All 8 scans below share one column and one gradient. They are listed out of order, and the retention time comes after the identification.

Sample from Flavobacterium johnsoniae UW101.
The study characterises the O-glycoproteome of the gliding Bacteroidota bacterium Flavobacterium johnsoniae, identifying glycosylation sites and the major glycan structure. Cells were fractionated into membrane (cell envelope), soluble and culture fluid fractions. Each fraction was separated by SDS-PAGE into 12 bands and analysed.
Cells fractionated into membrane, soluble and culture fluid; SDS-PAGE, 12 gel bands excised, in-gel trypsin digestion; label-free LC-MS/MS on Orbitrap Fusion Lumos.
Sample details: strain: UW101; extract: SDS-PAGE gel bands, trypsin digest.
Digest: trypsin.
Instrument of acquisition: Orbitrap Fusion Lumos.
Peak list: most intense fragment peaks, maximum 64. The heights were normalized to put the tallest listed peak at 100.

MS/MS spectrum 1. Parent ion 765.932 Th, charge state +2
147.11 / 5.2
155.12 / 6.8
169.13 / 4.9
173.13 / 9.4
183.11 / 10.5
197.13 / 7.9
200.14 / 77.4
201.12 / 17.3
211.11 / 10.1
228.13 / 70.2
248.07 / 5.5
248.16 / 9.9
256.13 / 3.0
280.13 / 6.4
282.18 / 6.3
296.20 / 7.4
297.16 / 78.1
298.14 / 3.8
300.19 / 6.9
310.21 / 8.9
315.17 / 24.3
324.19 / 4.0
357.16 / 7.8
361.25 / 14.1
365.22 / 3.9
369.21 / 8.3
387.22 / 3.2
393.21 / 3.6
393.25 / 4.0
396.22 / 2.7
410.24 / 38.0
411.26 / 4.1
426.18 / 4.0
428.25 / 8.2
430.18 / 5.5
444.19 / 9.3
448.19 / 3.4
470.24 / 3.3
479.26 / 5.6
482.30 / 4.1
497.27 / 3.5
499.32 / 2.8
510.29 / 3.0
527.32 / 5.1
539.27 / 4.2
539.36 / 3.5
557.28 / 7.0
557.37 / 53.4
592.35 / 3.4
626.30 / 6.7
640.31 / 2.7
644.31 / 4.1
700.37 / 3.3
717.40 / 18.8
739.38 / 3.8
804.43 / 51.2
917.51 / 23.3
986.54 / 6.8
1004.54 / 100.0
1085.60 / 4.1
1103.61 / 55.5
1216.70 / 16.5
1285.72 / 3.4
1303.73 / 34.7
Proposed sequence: NLSLVSISC[Carbamidomethyl]PVLTK
Posterior probability: 99%
Marked peaks: 1004.54: y9; 297.16: b3-H2O; 200.14: a2; 228.13: b2; 1103.61: y10; 557.37: y5; 804.43: y7; 410.24: b4-H2O; 1303.73: y12; 315.17: b3; 917.51: y8; 717.40: y6; 201.12: LS internal; 1216.70: y11; 361.25: y3; 183.11: LS-H2O internal; 211.11: b2-NH3; 248.16: y2; 173.13: LS-CO internal; 444.19: SC[Carbamidomethyl]PV internal; 310.21: PVL internal; 428.25: b4; 197.13: PV internal; 357.16: C[Carbamidomethyl]PV internal; 300.19: SLV internal; 986.54: y9-H2O; 282.18: SLV-H2O internal; 248.07: SC[Carbamidomethyl] internal; 147.11: y1; 527.32: b5; 169.13: PV-CO internal; 1085.60: y10-H2O; 411.26: PVLT internal; 298.14: b3-NH3; 539.36: y5-H2O; 448.19: SISC[Carbamidomethyl] internal; 1285.72: y12-H2O; 470.24: C[Carbamidomethyl]PVL internal; 700.37: y6-NH3; 387.22: SLVS internal; 510.29: b5-NH3; 499.32: a5
RT: 40.3 min

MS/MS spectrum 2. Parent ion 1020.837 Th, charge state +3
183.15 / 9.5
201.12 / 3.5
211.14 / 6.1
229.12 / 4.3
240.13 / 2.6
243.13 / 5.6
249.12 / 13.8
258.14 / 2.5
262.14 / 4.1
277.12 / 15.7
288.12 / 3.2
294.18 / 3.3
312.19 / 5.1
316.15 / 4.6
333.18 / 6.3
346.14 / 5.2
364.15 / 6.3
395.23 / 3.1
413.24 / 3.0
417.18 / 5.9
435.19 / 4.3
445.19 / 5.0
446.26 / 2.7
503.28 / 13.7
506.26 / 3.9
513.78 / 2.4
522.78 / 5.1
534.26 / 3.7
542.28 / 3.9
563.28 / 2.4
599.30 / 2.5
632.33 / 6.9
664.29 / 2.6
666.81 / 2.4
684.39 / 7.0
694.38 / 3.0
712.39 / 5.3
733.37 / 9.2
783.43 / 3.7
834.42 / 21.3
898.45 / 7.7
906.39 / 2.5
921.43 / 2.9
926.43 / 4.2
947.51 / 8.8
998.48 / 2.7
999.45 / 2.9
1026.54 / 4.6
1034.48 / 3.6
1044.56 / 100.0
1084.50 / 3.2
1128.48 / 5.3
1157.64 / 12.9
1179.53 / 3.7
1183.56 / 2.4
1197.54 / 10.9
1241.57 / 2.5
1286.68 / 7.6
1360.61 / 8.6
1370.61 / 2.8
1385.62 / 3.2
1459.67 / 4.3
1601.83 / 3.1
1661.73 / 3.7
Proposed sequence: FESAVEDQKYYVSDLEIPLTTEGLADK
Posterior probability: 99%
Marked peaks: 1044.56: y10; 834.42: y8; 277.12: b2; 249.12: a2; 503.28: y5; 1157.64: y11; 1197.54: b10; 183.15: IP-CO internal; 733.37: y7; 947.51: y9; 1360.61: b11; 1286.68: y12; 632.33: y6; 364.15: b3; 333.18: y3; 211.14: IP internal; 417.18: b4-H2O; 243.13: LE internal; 346.14: b3-H2O; 522.78: y10++; 312.19: PLT internal; 445.19: SDLE internal; 316.15: y3-NH3; 1026.54: y10-H2O; 229.12: VE internal; 1459.67: b12; 435.19: b4; 262.14: y2; 542.28: PLTTE internal; 506.26: a5; 1179.53: b10-H2O; 1661.73: b14; 534.26: b5; 1034.48: b9; 201.12: VE-CO internal; 294.18: PLT-H2O internal; 288.12: ESA internal; 1601.83: y15; 413.24: PLTT internal; 446.26: y4; 240.13: SAV-H2O internal; 599.30: PLTTEG internal; 906.39: b8; 258.14: SAV internal; 513.78: y10-H2O++
RT: 42.6 min

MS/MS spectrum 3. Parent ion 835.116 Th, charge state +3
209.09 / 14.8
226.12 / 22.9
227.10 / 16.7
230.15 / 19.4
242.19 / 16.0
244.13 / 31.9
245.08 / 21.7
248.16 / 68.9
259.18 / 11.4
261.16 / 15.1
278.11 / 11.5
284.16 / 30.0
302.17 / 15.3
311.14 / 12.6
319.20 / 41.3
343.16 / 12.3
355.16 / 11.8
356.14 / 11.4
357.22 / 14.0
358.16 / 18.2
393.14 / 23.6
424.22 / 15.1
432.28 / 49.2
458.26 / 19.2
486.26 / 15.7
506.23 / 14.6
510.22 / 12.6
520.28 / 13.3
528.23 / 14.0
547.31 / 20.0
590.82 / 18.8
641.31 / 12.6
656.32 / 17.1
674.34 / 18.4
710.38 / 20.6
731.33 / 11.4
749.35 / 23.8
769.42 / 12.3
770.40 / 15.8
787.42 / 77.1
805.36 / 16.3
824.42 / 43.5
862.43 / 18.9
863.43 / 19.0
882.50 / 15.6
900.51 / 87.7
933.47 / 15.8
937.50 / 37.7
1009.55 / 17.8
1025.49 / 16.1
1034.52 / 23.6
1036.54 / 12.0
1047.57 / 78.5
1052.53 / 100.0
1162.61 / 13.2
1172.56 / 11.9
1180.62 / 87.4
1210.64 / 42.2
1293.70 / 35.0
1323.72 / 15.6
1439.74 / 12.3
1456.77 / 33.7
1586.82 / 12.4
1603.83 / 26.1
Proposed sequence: KDELSTLLFYIKDINYDLATK
Posterior probability: 99%
Marked peaks: 1052.53: y9; 900.51: b8; 1180.62: y10; 1047.57: b9; 787.42: b7; 248.16: y2; 432.28: y4; 824.42: y7; 1210.64: b10; 319.20: y3; 937.50: y8; 1293.70: y11; 1456.77: y12; 244.13: b2; 1603.83: y13; 393.14: NYD internal; 1034.52: y9-H2O; 226.12: b2-H2O; 245.08: DE internal; 710.38: y6; 547.31: y5; 230.15: y2-H2O; 458.26: a4; 590.82: y10++; 674.34: b6; 358.16: DEL internal; 1009.55: y17++; 656.32: b6-H2O; 227.10: b2-NH3; 242.19: IK internal; 770.40: b7-NH3; 486.26: b4; 882.50: b8-H2O; 1323.72: b11; 302.17: y3-NH3; 261.16: LF internal; 424.22: LFY internal; 506.23: DINY internal; 357.22: IKD internal; 520.28: YIKD internal; 1162.61: y10-H2O; 311.14: FY internal; 1586.82: y13-NH3; 343.16: DIN internal; 769.42: b7-H2O; 1439.74: y12-NH3; 1036.54: b17++; 355.16: b3-H2O; 278.11: NY internal; 356.14: b3-NH3
RT: 49.6 min

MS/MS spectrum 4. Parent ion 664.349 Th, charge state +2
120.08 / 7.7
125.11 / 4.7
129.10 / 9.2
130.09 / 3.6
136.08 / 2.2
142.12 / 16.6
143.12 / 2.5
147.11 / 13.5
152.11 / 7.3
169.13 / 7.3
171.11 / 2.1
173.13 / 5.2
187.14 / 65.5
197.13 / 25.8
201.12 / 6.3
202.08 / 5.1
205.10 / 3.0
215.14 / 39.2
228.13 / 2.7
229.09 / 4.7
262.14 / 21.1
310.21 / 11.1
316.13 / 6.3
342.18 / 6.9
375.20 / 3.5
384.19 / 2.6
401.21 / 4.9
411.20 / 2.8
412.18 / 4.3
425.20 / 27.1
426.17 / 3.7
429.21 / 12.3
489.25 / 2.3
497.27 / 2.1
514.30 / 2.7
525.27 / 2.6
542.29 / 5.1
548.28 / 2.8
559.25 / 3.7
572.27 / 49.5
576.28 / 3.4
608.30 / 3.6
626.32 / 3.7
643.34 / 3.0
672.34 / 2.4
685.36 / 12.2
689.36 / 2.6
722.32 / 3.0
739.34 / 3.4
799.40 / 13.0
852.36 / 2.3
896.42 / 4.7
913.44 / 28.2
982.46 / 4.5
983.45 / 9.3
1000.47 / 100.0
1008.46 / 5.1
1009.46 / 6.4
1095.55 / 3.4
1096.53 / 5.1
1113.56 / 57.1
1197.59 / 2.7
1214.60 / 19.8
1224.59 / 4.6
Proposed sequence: LTLSNNIFYDK
Posterior probability: 99%
Marked peaks: 1000.47: y8; 187.14: a2; 1113.56: y9; 572.27: y4; 215.14: b2; 913.44: y7; 425.20: y3; 197.13: b2-H2O; 262.14: y2; 1214.60: y10; 147.11: y1; 799.40: y6; 429.21: LSNN internal; 685.36: y5; 310.21: b3-H2O; 983.45: y8-NH3; 129.10: y1-H2O; 120.08: F immonium; 342.18: NNI internal; 316.13: SNN internal; 201.12: LS internal; 173.13: LS-CO internal; 202.08: SN internal; 1096.53: y9-NH3; 896.42: y7-NH3; 229.09: NN internal; 982.46: y8-H2O; 426.17: FYD internal; 626.32: b6-NH3; 130.09: y1-NH3; 375.20: NIF internal; 1095.55: y9-H2O; 643.34: b6; 548.28: y9-H2O++; 228.13: NI internal; 1197.59: y10-NH3; 489.25: NNIF internal; 136.08: Y immonium
RT: 36.5 min

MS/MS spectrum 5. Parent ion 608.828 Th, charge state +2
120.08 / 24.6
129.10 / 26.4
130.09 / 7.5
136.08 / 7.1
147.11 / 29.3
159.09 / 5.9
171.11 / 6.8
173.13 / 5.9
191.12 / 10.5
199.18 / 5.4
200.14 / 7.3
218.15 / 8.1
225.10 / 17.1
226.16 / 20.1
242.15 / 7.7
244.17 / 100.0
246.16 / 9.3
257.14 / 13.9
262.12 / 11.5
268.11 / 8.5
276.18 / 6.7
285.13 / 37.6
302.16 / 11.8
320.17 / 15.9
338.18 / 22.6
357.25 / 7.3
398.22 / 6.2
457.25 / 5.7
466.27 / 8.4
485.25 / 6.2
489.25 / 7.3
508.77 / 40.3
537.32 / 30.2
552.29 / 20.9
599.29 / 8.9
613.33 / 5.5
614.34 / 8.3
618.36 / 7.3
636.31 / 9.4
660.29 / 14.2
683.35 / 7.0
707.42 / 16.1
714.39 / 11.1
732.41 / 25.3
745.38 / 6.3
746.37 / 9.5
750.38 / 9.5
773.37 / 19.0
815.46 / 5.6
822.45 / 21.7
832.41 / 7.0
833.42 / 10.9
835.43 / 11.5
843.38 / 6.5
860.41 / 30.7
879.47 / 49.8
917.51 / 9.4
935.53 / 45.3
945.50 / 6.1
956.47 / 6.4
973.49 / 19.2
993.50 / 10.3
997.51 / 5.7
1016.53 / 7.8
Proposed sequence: LSHFNFNLPK
Posterior probability: 99%
Marked peaks: 244.17: y2; 879.47: y7; 508.77: y8++; 285.13: HF internal; 860.41: b7; 147.11: y1; 129.10: y1-H2O; 732.41: y6; 120.08: F immonium; 338.18: b3; 552.29: y9++; 226.16: y2-H2O; 973.49: b8; 225.10: SH internal; 320.17: b3-H2O; 257.14: HF-CO internal; 262.12: FN internal; 746.37: b6; 599.29: b5; 1016.53: y8; 130.09: y1-NH3; 618.36: y5; 489.25: NFNL internal; 357.25: y3; 832.41: a7; 843.38: b7-NH3; 956.47: b8-NH3; 485.25: b4; 945.50: a8; 173.13: a2; 457.25: a4
RT: 31.5 min

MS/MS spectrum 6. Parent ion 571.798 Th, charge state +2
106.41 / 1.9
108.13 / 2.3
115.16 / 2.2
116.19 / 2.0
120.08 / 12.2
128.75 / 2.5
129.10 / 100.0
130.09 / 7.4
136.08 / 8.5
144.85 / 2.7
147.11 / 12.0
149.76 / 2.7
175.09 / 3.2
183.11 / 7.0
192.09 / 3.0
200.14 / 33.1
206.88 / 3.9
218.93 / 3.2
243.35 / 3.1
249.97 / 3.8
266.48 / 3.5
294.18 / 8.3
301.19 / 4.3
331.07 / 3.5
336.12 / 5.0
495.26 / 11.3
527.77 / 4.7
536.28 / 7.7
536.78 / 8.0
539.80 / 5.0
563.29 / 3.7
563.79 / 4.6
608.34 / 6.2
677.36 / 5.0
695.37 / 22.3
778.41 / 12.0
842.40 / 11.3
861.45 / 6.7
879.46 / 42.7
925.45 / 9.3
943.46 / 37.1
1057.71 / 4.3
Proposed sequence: AKTM[Oxidation]SLSNFK
Posterior probability: 99%
Marked peaks: 129.10: y1-H2O; 879.46: y8-CH4SO; 943.46: y8; 200.14: b2; 695.37: y6; 120.08: F immonium; 147.11: y1; 778.41: y7-CH4SO; 842.40: y7; 495.26: y4; 925.45: y8-H2O; 294.18: y2; 536.78: y9++ isotope; 536.28: y9++; 130.09: y1-NH3; 183.11: b2-NH3; 608.34: y5; 677.36: y6-H2O; 539.80: parent-CH4SO++; 336.12: TM[Oxidation]S internal; 527.77: y9-NH3++; 301.19: b3
RT: 20.7 min

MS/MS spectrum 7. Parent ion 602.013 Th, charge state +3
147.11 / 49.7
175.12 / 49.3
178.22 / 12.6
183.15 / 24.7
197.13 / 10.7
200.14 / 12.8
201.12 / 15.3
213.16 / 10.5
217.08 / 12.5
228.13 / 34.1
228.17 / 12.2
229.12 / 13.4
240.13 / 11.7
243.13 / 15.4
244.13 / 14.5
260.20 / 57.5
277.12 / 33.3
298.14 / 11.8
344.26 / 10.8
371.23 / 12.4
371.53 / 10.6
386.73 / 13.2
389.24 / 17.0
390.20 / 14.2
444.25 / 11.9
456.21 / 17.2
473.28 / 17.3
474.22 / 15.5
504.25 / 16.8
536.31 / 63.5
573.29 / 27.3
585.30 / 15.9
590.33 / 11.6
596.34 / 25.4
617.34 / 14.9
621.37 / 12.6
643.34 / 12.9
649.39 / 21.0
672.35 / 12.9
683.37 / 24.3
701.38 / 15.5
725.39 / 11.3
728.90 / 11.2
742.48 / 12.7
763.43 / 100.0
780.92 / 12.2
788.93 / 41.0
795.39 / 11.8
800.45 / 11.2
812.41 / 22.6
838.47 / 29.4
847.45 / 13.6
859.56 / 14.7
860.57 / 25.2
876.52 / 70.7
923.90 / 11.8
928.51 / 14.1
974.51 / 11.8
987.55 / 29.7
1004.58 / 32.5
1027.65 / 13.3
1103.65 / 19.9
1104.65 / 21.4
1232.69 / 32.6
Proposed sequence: KVTDKEVQINIFEIK
Posterior probability: 99%
Marked peaks: 763.43: y6; 876.52: y7; 536.31: y4; 260.20: y2; 147.11: y1; 788.93: y13++; 228.13: VQ internal; 277.12: FE internal; 1232.69: y10; 1004.58: y8; 987.55: y8-NH3; 838.47: y14++; 596.34: parent-NH3+++; 683.37: b6-H2O; 1104.65: y9 isotope; 649.39: y5; 1103.65: y9; 389.24: y3; 504.25: NIFE internal; 474.22: TDKE internal; 701.38: b6; 243.13: EI internal; 201.12: VT internal; 244.13: DK internal; 390.20: IFE internal; 928.51: b8; 229.12: EV internal; 200.14: VQ-CO internal; 217.08: TD internal; 371.23: y3-H2O; 228.17: b2; 444.25: b4; 800.45: b7
RT: 33.5 min

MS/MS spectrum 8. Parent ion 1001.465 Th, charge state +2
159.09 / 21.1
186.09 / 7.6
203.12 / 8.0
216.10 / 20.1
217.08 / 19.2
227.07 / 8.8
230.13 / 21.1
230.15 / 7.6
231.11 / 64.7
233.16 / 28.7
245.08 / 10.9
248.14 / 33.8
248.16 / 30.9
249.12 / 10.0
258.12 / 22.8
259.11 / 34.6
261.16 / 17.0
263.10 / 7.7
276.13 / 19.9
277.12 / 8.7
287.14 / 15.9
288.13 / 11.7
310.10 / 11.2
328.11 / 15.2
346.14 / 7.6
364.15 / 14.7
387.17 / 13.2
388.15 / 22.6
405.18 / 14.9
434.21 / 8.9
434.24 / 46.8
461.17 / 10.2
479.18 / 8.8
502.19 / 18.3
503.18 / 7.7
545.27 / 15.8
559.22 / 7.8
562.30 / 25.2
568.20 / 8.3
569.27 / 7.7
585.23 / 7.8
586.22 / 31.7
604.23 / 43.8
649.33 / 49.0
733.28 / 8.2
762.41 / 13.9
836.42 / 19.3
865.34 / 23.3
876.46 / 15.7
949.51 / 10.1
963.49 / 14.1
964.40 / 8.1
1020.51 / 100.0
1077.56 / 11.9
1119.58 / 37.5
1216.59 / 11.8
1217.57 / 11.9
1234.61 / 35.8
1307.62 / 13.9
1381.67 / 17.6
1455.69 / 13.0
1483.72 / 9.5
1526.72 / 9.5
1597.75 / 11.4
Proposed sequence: QFEDTFDVGSNLSQWTK
Posterior probability: 99%
Marked peaks: 1020.51: y9; 231.11: TF-H2O internal; 649.33: y5; 434.24: y3; 604.23: b5-NH3; 1119.58: y10; 1234.61: y11; 259.11: b2-NH3; 248.14: a2; 248.16: y2; 562.30: y4; 865.34: b7-H2O; 258.12: b2-H2O; 388.15: b3-NH3; 159.09: W immonium; 216.10: SQ internal; 276.13: b2; 217.08: DT internal; 502.19: b4-H2O; 1381.67: y12; 545.27: y4-NH3; 876.46: y7; 405.18: b3; 364.15: DTF internal; 963.49: y8; 762.41: y6; 387.17: b3-H2O; 1217.57: y11-NH3; 1216.59: y11-H2O; 288.13: WT internal; 1597.75: y14; 245.08: ED internal; 249.12: TF internal; 227.07: ED-H2O internal; 479.18: DTFD internal; 277.12: FE internal; 964.40: b8-H2O; 263.10: FD internal; 346.14: DTF-H2O internal; 230.15: y2-H2O
Likely co-fragmented peptide: LFSQAFDDGAITTENMLK, charge 2, m/z 1000.99; its peaks: 261.16: b2; 836.42: y7; 949.51: y8; 1077.56: y10; 1307.62: y12
RT: 42.0 min